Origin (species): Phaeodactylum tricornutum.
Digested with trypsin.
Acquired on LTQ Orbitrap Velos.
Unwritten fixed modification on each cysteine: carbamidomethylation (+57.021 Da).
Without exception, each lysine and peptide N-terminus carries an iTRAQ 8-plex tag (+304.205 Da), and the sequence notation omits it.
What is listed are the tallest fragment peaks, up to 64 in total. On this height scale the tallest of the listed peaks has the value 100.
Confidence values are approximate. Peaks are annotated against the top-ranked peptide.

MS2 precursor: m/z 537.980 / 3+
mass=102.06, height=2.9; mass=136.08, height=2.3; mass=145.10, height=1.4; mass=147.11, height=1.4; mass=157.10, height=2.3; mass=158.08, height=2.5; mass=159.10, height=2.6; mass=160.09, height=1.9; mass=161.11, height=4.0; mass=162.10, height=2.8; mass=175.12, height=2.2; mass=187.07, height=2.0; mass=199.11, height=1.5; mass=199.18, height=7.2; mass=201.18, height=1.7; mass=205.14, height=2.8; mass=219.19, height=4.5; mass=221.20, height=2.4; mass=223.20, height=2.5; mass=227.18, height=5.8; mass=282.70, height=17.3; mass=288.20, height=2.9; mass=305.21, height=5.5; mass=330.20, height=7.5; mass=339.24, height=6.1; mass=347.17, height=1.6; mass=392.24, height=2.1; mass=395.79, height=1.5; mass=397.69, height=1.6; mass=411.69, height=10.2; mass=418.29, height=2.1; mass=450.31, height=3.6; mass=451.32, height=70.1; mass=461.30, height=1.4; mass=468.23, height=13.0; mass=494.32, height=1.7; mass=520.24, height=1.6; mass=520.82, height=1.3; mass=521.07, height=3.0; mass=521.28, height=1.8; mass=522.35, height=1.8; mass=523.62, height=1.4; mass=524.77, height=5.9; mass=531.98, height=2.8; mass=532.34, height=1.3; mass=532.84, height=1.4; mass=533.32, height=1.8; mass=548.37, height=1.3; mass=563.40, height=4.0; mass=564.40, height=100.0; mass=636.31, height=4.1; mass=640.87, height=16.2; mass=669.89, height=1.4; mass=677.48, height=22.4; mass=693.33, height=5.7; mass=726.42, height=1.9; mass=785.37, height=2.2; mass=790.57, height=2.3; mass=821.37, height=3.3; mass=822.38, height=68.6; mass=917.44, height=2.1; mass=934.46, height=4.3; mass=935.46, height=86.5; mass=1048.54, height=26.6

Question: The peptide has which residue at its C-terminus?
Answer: Lysine, K.

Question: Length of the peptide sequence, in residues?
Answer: Residues: 9.

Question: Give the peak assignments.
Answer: 564.40 (y2+) | 935.46 (b6+) | 451.32 (y1+) | 822.38 (b5+) | 1048.54 (b7+) | 677.48 (y3+) | 282.70 (y2++) | 199.18 (int LI-CO) | 339.24 (y3++) | 227.18 (int LI) | 693.33 (b4+) | 305.21 (cleaved tag) | 636.31 (b3+) | 102.06 (Imm-E) | 531.98 (precursor-H2O+++) | 790.57 (y4+) | 917.44 (b6-H2O+) | 392.24 (b1+) | 187.07 (int GE) | 521.28 (b2+) | 395.79 (y4++)

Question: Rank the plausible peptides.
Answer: SEDGELIIK [90%]